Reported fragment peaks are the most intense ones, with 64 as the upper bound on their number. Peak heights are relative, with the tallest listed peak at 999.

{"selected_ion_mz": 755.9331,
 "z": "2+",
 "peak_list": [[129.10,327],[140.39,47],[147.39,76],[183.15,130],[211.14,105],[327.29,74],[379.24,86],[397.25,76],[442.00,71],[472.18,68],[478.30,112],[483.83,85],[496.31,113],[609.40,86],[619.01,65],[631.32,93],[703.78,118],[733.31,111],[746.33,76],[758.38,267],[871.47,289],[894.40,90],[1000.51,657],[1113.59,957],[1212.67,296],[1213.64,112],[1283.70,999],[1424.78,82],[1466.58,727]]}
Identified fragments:
758.38,y6
871.47,y7 +L
1000.51,y8 +E
1113.59,y9 +L
1212.67,y10 +V
1283.70,y11 +A
211.14,b2-NH3
Candidate peptides:
  KVAVLELQETPQR 0.99
Bond coverage: 6 of 12 | Measured neutral mass: 1509.852 Da | Residues whose order the peaks leave open: K1-V2, Q8-R13

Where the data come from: The study's record names Spodoptera frugiperda and Trichoplusia ni. The peptides come from proteins digested with trypsin. Charge deconvolution was applied to those fragments whose charge was readable.